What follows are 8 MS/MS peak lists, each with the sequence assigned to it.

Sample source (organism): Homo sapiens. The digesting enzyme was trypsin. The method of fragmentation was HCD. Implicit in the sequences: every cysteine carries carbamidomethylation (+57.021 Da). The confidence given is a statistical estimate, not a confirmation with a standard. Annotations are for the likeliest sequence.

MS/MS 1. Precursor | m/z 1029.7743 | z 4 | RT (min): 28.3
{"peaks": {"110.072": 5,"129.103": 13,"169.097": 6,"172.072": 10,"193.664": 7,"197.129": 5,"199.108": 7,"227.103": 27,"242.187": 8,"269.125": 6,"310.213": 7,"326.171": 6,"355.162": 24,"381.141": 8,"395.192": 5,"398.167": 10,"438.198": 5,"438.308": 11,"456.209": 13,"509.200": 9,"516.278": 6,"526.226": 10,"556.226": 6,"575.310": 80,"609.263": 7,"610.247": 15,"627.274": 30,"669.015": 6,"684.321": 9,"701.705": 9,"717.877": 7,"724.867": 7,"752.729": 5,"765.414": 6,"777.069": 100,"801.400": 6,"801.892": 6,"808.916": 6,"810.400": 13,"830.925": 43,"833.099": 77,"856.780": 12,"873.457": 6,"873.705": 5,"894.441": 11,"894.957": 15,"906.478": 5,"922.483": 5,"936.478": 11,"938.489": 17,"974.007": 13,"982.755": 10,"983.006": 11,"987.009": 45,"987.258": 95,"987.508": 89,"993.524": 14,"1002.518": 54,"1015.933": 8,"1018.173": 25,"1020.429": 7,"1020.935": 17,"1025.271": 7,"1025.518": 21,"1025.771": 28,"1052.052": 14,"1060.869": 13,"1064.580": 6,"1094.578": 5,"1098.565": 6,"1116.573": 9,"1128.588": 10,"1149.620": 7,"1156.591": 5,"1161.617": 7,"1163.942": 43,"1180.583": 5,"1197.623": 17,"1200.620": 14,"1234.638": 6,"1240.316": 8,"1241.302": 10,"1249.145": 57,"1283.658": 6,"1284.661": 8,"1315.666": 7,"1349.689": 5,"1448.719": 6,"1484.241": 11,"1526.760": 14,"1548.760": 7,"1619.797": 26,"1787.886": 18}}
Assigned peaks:
y8 906.478
y10 +SR 1149.620
y10++ 575.310
y13++ +GID 717.877
y15++ +PE 830.925
y17++ +SK 938.489
y18++ +A 974.007
y19++ +G 1002.518
y20++ +V 1052.052
y20+++ 701.705
y21++ +E 1116.573
y22+++ +P 777.069
y23++ +A 1200.620
y24++ +P 1249.145
y24+++ 833.099
y25++ +A 1284.661
y25+++ 856.780
y29++ 1526.760
y29+++ 1018.173
y30+++ +K 1060.869
y31+++ +L 1098.565
y33+++ +PV 1163.942
y34+++ +T 1197.623
y35+++ +Q 1240.316
y37+++ +PE 1315.666
y37++++ 987.009
b2 +GN 172.072
b3 +P 269.125
b4 +E 398.167
b5 +Q 526.226
b6 +T 627.274
b9 +PVL 936.478
b10 +K 1064.580
b11 +P 1161.617
b14 +EEE 1548.760
b15 +A 1619.797
b15++ 810.400
b17 +PA 1787.886
b17++ 894.441
b29++ 1484.241
y22-NH3++ 1156.591
b4-NH3 381.141
b5-NH3 509.200
b6-H2O 609.263
b6-NH3 610.247
b15-H2O++ 801.400
b15-NH3++ 801.892
parent-H2O++++ 1025.271
parent-NH3++++ 1025.518
int(AP) 169.097
int(PV) 197.129
int(TP) 199.108
int(PE) 227.103
int(LK) 242.187
int(PVL) 310.213
int(PEV) 326.171
int(PEQ) 355.162
int(PAPE) 395.192
int(PVLK) 438.308
int(PEQT) 456.209
int(PEEEA) 556.226
imm(H) 110.072
y37++++ M+1 987.258
y37++++ M+2 987.508
parent-NH3++++ M+1 1025.771
Best hit: GNPEQTPVLKPEEEAPAPEVGASKPEGIDSRPETLHPGR (99%)
Mods: none; Species: Homo sapiens

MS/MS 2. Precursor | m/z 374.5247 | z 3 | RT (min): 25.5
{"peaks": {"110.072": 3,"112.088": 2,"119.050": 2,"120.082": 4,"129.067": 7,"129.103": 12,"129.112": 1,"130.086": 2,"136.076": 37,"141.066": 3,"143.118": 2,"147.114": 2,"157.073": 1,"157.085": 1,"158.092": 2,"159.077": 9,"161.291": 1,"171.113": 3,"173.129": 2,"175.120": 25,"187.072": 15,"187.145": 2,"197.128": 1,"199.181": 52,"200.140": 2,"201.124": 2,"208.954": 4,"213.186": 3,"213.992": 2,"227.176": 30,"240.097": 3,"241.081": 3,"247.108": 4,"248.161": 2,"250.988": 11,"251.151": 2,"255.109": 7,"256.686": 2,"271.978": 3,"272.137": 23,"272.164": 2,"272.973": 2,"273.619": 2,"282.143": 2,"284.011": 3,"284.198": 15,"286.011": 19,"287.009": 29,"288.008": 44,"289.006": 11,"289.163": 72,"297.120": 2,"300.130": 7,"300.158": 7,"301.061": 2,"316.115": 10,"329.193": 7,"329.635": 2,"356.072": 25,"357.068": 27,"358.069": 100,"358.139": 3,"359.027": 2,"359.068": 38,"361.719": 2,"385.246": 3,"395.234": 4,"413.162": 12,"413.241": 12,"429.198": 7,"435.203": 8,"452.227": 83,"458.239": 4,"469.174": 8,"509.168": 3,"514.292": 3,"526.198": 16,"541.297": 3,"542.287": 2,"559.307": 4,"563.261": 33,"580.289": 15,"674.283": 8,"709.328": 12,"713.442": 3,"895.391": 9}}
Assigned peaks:
y1 +R 175.120
y2 +N 289.163
y3 +Y 452.227
y4 +Q 580.289
y5 +E 709.328
y7 +GE 895.391
b2 +IL 227.176
b3 +G 284.198
b4 +E 413.241
b5 +E 542.287
y1-NH3 158.092
y2-NH3 272.137
y3-NH3 435.203
y4-NH3 563.261
b4-H2O 395.234
a2 199.181
a4 385.246
a5 514.292
int(LG-CO) 143.118
int(GE-CO) 159.077
int(LG) 171.113
int(GE) 187.072
int(LGE) 300.158
int(GEE) 316.115
int(LGEE) 429.198
imm(R-NH3) 112.088
imm(Y) 136.076
Best hit: ILGEEQYNR (99%)
Mods: none; Species: Homo sapiens

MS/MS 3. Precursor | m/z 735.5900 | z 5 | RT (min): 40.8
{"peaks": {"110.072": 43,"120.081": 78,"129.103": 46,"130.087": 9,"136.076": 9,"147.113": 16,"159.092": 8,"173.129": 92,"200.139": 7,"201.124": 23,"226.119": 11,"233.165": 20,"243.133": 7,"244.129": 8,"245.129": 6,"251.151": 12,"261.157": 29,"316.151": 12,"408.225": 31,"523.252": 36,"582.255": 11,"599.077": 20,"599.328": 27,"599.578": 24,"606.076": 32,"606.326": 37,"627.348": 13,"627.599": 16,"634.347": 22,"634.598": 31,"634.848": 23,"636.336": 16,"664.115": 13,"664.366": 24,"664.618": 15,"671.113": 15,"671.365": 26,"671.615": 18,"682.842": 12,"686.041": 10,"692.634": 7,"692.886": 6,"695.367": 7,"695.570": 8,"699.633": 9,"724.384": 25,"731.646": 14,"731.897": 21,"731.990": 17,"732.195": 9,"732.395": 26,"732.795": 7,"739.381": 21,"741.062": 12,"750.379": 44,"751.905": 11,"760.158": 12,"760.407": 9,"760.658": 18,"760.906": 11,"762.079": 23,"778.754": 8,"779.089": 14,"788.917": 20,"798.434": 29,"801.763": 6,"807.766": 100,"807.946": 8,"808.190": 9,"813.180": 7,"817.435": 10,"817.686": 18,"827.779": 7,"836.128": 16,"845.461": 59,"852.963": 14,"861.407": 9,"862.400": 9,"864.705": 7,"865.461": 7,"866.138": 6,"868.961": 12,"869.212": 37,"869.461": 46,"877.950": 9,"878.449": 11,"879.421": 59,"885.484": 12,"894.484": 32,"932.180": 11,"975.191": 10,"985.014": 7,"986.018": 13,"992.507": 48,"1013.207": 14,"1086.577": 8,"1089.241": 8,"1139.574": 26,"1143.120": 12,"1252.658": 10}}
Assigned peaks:
y1 +K 147.113
y2 +N 261.157
y3 +F 408.225
y4 +D 523.252
y5 +I 636.336
y6 +N 750.379
y7 +E 879.421
y8 +I 992.507
y9 +F 1139.574
y10 +L 1252.658
y11++ +H 695.367
y12++ +L 751.905
y14++ +HD 877.950
y16++ +TI 985.014
b2 +SL 201.124
b3 +D 316.151
b5 +EH 582.255
b11++ 682.842
b12++ +L 739.381
b13++ +V 788.917
b14++ +K 852.963
b17+++ +TIH 686.041
b18+++ +D 724.384
b19+++ +L 762.079
b20+++ +H 807.766
b21+++ +L 845.461
b22+++ +F 894.484
b23+++ +I 932.180
b24+++ +E 975.191
b25+++ +N 1013.207
b27+++ +ID 1089.241
y1-H2O 129.103
y1-NH3 130.087
y2-NH3 244.129
y7-H2O 861.407
y7-NH3 862.400
a2 173.129
parent-NH3^5 731.990
int(IE) 243.133
int(HI) 251.151
imm(H) 110.072
imm(F) 120.081
imm(Y) 136.076
parent-NH3^5 M+1 732.195
parent-NH3^5 M+2 732.395
y14++ M+1 878.449
Best hit: SLDEHYHIRVNLVKTIHDLHLFIENIDFNK isolated at M+1 (90%)
Mods: none; Species: Homo sapiens

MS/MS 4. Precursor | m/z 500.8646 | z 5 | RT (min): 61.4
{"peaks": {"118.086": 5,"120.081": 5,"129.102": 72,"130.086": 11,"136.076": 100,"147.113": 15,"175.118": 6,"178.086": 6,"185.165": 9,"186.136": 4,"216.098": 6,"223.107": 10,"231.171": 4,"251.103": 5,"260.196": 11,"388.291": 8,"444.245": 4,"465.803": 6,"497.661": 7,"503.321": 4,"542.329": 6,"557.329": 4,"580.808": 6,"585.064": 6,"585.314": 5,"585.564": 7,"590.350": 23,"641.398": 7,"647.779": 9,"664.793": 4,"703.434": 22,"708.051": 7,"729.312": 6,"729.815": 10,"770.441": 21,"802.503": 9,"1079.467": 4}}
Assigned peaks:
y1 +K 147.113
y2 +L 260.196
y3 +K 388.291
y4 +D 503.321
y5 +S 590.350
y6 +L 703.434
y7 +V 802.503
y8++ +K 465.803
y17+++ 708.051
b2 +YS 251.103
b10++ 664.793
b11++ +E 729.312
y1-H2O 129.102
y1-NH3 130.086
y3-NH3++ 186.136
a2 223.107
int(SQ) 216.098
int(LSDK) 444.245
imm(Y) 136.076
b11++ M+1 729.815
Best hit: YSQKEDRYEEEIKVLSDKLK (99%)
Mods: none; Species: Homo sapiens

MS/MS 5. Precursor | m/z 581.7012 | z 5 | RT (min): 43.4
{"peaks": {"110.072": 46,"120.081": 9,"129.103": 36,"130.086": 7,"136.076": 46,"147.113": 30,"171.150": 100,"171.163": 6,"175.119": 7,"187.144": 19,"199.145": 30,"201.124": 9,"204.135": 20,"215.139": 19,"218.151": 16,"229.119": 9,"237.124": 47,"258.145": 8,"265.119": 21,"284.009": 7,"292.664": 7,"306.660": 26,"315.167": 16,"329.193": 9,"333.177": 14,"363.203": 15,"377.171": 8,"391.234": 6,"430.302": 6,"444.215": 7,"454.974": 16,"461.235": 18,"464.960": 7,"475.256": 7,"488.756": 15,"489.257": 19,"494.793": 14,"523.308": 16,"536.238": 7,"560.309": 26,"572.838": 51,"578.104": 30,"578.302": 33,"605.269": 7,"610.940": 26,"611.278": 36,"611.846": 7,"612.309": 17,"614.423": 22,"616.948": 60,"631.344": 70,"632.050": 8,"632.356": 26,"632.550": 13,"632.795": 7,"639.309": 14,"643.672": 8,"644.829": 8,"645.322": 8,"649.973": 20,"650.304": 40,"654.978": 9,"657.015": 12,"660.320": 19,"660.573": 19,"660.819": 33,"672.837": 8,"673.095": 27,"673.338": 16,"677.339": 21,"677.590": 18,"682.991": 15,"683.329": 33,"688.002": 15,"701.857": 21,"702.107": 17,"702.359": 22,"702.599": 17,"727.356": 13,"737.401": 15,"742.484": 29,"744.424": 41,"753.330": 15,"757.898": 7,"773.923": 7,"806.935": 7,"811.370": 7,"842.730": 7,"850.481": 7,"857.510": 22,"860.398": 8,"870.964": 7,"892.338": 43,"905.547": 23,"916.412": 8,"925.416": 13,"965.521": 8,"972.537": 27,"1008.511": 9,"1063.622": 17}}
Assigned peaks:
y1 +K 147.113
y2 +G 204.135
y3 +E 333.177
y4 +Q 461.235
y5 +V 560.309
y6 +A 631.344
y7 +L 744.424
y8 +I 857.510
y9 +D 972.537
y11++ +HL 611.846
b2 +VV 199.145
b18+++ 682.991
y1-H2O 129.103
y1-NH3 130.086
y3-H2O 315.167
y4-NH3 444.215
a2 171.150
imm(H) 110.072
b18+++ M+1 683.329
Best hit: VVEINHEDLGHDHVSHLDILAVQEGK isolated at M+1 (90%)
Mods: none; Species: Homo sapiens

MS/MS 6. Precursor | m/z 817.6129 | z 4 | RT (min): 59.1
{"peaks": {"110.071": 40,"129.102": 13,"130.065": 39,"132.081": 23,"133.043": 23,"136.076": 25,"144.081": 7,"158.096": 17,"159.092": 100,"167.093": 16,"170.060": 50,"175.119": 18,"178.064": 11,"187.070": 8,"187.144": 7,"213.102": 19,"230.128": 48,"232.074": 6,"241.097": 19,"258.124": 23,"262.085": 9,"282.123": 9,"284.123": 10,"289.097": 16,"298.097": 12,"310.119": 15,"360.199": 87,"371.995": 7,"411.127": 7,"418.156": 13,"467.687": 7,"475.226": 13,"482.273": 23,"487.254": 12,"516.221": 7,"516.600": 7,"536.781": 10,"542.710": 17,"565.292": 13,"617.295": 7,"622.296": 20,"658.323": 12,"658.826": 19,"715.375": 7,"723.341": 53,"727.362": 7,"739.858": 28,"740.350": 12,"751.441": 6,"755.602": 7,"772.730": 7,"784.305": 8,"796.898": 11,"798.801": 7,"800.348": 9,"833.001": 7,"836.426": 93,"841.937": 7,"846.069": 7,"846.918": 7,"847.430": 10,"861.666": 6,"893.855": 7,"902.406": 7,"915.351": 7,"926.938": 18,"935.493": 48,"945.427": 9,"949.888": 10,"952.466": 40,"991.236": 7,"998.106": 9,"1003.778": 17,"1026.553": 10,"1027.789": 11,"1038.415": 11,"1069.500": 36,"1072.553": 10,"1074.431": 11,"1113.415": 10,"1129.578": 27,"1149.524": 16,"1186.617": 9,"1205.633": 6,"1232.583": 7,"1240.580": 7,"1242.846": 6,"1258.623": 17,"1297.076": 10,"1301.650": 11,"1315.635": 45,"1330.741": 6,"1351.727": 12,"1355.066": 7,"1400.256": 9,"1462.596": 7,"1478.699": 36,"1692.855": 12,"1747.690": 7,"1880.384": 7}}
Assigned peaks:
y1 +R 175.119
y3 +GQ 360.199
y4 +D 475.226
y5 +F 622.296
y6 +T 723.341
y7 +I 836.426
y8 +V 935.493
y9 +H 1072.553
y9++ 536.781
y10 +G 1129.578
y10++ 565.292
y11 +E 1258.623
y12 +G 1315.635
y12++ 658.323
y13 +Y 1478.699
y13++ 739.858
y15 +TL 1692.855
y15++ 846.918
y16++ +C 926.938
y19++ +PST 1069.500
y20++ +C 1149.524
y23++ +GTH 1297.076
y26+++ +CQQ 1003.778
b2 +WA 258.124
b3 +C 418.156
a2 230.128
int(GE) 187.070
int(AC) 232.074
int(TC) 262.085
int(CQ) 289.097
int(HC) 298.097
imm(H) 110.071
imm(C(cam)) 133.043
imm(Y) 136.076
imm(W) 159.092
y12++ M+1 658.826
Best hit: WACQQGTHCPSTCTLYGEGHVITFDGQR isolated at M+1 (90%)
Mods: only the fixed ones; Species: Homo sapiens

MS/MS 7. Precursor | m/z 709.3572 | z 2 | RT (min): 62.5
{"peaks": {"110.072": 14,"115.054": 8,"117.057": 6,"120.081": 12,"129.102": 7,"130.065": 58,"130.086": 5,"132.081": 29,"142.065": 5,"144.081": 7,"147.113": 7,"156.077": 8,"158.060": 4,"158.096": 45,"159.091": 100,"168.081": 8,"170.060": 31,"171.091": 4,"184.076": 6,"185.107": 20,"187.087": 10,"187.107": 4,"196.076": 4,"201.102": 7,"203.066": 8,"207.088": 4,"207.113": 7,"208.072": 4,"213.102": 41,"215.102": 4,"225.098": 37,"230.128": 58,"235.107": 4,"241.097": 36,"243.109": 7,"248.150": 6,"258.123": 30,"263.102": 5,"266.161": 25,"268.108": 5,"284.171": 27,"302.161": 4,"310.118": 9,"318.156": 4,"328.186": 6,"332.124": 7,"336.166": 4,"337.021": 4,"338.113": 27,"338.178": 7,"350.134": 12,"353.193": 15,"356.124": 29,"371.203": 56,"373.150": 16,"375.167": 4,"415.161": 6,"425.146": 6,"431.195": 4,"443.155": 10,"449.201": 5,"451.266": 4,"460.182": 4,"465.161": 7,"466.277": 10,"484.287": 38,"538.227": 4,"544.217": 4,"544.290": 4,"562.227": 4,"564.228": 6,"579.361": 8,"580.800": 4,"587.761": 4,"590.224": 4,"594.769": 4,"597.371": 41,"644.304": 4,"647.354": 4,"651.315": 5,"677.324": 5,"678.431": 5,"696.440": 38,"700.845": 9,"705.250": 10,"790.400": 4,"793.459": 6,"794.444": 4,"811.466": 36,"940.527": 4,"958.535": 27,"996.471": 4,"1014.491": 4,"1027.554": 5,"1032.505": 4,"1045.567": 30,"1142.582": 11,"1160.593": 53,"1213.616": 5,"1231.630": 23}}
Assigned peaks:
y1 +K 147.113
y2 +H 284.171
y3 +S 371.203
y4 +L 484.287
y5 +L 597.371
y6 +V 696.440
y7 +D 811.466
y8 +F 958.535
y9 +S 1045.567
y10 +D 1160.593
y10++ 580.800
y11 +A 1231.630
b2 +WA 258.123
b3 +D 373.150
b4 +S 460.182
y1-H2O 129.102
y1-NH3 130.086
y2-H2O 266.161
y3-H2O 353.193
y4-H2O 466.277
y5-H2O 579.361
y6-H2O 678.431
y7-H2O 793.459
y7-NH3 794.444
y8-H2O 940.527
y9-H2O 1027.554
y10-H2O 1142.582
y11-H2O 1213.616
a2 230.128
parent-NH3++ 700.845
int(DV-CO) 187.107
int(DS) 203.066
int(SH-H2O) 207.088
int(SF-CO) 207.113
int(DV) 215.102
int(SH) 225.098
int(SF) 235.107
int(FD) 263.102
int(DVL) 328.186
int(DSF-H2O) 332.124
int(DSF) 350.134
int(SFDV) 449.201
int(LLSH) 451.266
int(DSFD) 465.161
imm(H) 110.072
imm(F) 120.081
imm(W) 159.091
Best hit: WADSFDVLLSHK (99%)
Mods: none; Species: Homo sapiens

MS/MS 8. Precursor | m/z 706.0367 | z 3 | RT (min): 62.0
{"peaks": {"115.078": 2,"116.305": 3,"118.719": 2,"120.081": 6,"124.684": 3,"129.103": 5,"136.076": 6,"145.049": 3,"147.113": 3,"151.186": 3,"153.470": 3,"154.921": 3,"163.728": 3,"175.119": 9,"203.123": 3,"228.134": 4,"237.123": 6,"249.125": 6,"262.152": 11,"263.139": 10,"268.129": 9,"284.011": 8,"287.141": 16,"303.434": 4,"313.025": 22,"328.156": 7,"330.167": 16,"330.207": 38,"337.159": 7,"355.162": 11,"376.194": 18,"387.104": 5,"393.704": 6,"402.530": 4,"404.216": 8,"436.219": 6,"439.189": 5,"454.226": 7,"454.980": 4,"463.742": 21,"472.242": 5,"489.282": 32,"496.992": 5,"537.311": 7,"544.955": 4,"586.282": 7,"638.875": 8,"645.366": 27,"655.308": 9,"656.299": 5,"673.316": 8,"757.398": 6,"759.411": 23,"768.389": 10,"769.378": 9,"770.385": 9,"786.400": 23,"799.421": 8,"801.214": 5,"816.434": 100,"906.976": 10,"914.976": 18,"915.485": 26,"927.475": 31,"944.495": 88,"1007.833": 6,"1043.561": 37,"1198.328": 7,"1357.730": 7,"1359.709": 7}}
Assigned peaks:
y1 +R 175.119
y2 +S 262.152
y3 +N 376.194
y4 +L 489.282
y6 +GV 645.366
y7 +N 759.411
y8 +G 816.434
y9 +Q 944.495
y10 +V 1043.561
y13 +NSL 1357.730
y18++ 914.976
y8-NH3 799.421
y9-NH3 927.475
y9-H2O++ 463.742
int(VQ) 228.134
int(PSTSV) 472.242
int(PSTSVN) 586.282
y18++ M+1 915.485
Best hit: (carb)-MLPSTSVNSLVQGNGVLNSR (99%)
Mods: carbamylation on the N-terminus; Species: Homo sapiens